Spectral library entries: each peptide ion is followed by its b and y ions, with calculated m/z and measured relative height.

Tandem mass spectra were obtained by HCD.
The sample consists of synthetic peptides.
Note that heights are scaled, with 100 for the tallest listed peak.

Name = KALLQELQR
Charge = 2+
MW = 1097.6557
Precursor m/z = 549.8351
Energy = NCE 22
175.12[20] y(1)
200.14[26] b(2)
303.18[9] y(2)
313.22[22] b(3)
393.73[8] y(6)^2
416.26[19] y(3)
426.31[40] b(4)
485.79[6] y(8)^2
545.30[21] y(4)
554.37[12] b(5)
673.36[53] y(5)
683.41[16] b(6)
786.45[53] y(6)
796.49[14] b(7)
899.53[77] y(7)
924.55[17] b(8)
970.57[100] y(8)
$$$$

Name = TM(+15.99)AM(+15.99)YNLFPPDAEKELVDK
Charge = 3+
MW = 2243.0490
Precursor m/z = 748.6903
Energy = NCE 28
147.11[7] y(1)
249.09[9] b(2)
262.14[3] y(2)
320.13[5] b(3)
466.26[1] y(8)^2
467.16[4] b(4)
572.30[7] y(10)^2
620.82[100] y(11)^2
694.36[8] y(12)^2
744.27[8] b(6)
807.92[2] y(14)^2
857.35[17] b(7)
889.45[2] y(15)^2
931.51[2] y(8)
998.49[11] y(17)^2
1004.42[5] b(8)
1143.59[14] y(10)
1240.64[30] y(11)
1387.71[3] y(12)
$$$$

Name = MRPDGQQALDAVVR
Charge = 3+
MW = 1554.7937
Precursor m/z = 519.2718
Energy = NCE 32
175.12[21] y(1)
274.19[8] y(2)
279.13[2] b(5)^2
288.15[20] b(2)
336.71[2] y(6)^2
343.16[30] b(6)^2
372.22[3] y(7)^2
373.26[13] y(3)
385.20[1] b(3)
407.19[26] b(7)^2
442.71[24] b(8)^2
444.29[54] y(4)
499.25[4] b(9)^2
500.23[12] b(4)
556.76[1] b(10)^2
557.25[17] b(5)
559.32[100] y(5)
634.83[1] y(12)^2
672.40[63] y(6)
685.31[38] b(6)
743.44[40] y(7)
813.37[15] b(7)
871.50[8] y(8)
884.40[21] b(8)
$$$$

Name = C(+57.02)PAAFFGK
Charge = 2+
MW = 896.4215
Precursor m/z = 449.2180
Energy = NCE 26
147.11[13] y(1)
204.13[33] y(2)
258.09[12] b(2)
285.16[1] y(5)^2
320.68[1] y(6)^2
329.13[27] b(3)
351.20[32] y(3)
369.20[100] y(7)^2
400.16[9] b(4)
498.27[37] y(4)
547.23[10] b(5)
569.31[49] y(5)
640.35[98] y(6)
694.30[2] b(6)
737.40[56] y(7)
751.32[5] b(7)
$$$$

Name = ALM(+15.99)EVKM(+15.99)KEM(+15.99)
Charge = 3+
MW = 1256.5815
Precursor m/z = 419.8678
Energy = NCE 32
166.05[81] y(1)
185.13[40] b(2)
295.10[14] y(2)
332.16[7] b(3)
349.66[21] y(5)^2
399.20[32] y(6)^2
423.19[37] y(3)
463.72[21] y(7)^2
537.24[100] y(8)^2
570.23[47] y(4)
593.78[39] y(9)^2
698.32[55] y(5)
797.39[30] y(6)
926.43[21] y(7)
$$$$

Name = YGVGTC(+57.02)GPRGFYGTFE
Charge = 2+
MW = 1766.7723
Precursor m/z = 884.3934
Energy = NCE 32
148.06[23] y(1)
221.09[53] b(2)
295.13[100] y(2)
320.16[11] b(3)
377.18[7] b(4)
396.18[6] y(3)
453.20[4] y(4)
478.23[3] b(5)
576.77[4] b(11)^2
616.26[6] y(5)
658.30[4] b(12)^2
686.81[3] b(13)^2
737.33[2] b(14)^2
948.44[6] b(9)
976.45[1] y(8)
1005.46[5] b(10)
1073.51[16] y(9)
1130.53[34] y(10)
1152.53[25] b(11)
1290.56[33] y(11)
1315.59[22] b(12)
1372.61[17] b(13)
1391.60[15] y(12)
1448.63[39] y(13)
1473.66[21] b(14)
1547.69[2] y(14)
1604.72[3] y(15)
$$$$

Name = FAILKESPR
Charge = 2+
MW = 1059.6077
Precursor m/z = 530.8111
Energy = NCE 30
175.12[13] y(1)
219.11[69] b(2)
272.17[12] y(2)
308.67[10] y(5)^2
332.20[50] b(3)
359.20[21] y(3)
365.22[21] y(6)^2
421.76[48] y(7)^2
445.28[6] b(4)
457.28[34] y(8)^2
488.25[56] y(4)
616.34[91] y(5)
702.42[5] b(6)
729.43[100] y(6)
842.51[35] y(7)
913.55[6] y(8)
$$$$

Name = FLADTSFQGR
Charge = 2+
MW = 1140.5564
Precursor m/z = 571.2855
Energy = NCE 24
175.12[7] y(1)
232.14[3] y(2)
261.16[50] b(2)
332.20[10] b(3)
360.20[4] y(3)
497.75[4] y(9)^2
507.27[5] y(4)
594.30[9] y(5)
695.35[15] y(6)
810.37[21] y(7)
881.41[100] y(8)
994.50[6] y(9)
$$$$

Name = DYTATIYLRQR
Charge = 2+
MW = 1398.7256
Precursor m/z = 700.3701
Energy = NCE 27
279.10[7] b(2)
303.18[4] y(2)
368.22[1] y(5)^2
380.15[6] b(3)
424.76[1] y(6)^2
451.18[2] b(4)
459.28[1] y(3)
475.28[2] y(7)^2
510.80[3] y(8)^2
552.23[2] b(5)
561.32[6] y(9)^2
572.36[1] y(4)
613.31[1] b(10)^2
642.86[100] y(10)^2
665.31[1] b(6)
735.43[4] y(5)
828.38[1] b(7)
848.51[2] y(6)
949.56[2] y(7)
1097.56[2] b(9)
1121.64[1] y(9)
1225.62[3] b(10)
$$$$

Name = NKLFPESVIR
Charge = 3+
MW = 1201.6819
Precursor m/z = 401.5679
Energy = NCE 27
175.12[18] y(1)
194.14[1] y(3)^2
237.66[2] y(4)^2
243.15[7] b(2)
288.20[28] y(2)
300.68[4] b(5)^2
350.70[25] y(6)^2
356.23[14] b(3)
387.27[20] y(3)
424.24[2] y(7)^2
474.30[100] y(4)
503.30[70] b(4)
544.83[5] y(9)^2
600.35[3] b(5)
603.35[30] y(5)
700.40[10] y(6)
729.39[4] b(6)
816.43[2] b(7)
847.47[3] y(7)
$$$$

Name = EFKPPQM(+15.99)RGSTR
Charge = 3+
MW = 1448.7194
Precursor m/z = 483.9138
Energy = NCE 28
175.12[1] y(1)
276.17[2] y(2)
277.12[1] b(2)
405.21[1] b(3)
420.22[1] y(4)
426.21[1] y(7)^2
474.74[10] y(8)^2
515.76[1] b(8)^2
523.26[100] y(9)^2
587.31[11] y(10)^2
638.31[1] b(11)^2
$$$$

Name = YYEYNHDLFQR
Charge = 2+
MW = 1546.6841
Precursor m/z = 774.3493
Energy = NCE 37
175.12[73] y(1)
303.18[13] y(2)
327.13[42] b(2)
408.21[23] y(6)^2
450.25[23] y(3)
456.18[18] b(3)
563.33[100] y(4)
678.36[45] y(5)
815.42[55] y(6)
929.46[43] y(7)
1092.52[28] y(8)
1221.56[30] y(9)
$$$$

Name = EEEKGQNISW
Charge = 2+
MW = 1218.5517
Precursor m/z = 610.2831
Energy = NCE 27
205.10[55] y(1)
259.09[5] b(2)
292.13[100] y(2)
388.14[1] b(3)
405.21[2] y(3)
408.18[4] b(7)^2
464.72[4] b(8)^2
508.24[5] b(9)^2
516.23[1] b(4)
519.26[1] y(4)
545.76[1] y(9)^2
573.25[1] b(5)
647.31[1] y(5)
701.31[4] b(6)
704.34[1] y(6)
815.35[12] b(7)
832.43[2] y(7)
928.44[15] b(8)
961.47[4] y(8)
1015.47[10] b(9)
1090.52[1] y(9)
$$$$

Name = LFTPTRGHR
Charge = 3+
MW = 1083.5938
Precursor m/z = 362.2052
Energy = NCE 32
175.12[100] y(1)
261.16[6] b(2)
263.15[2] y(4)^2
312.18[4] y(2)
362.20[72] y(6)^2
362.21[72] b(3)
369.20[10] y(3)
412.73[34] y(7)^2
486.26[33] y(8)^2
723.40[3] y(6)
$$$$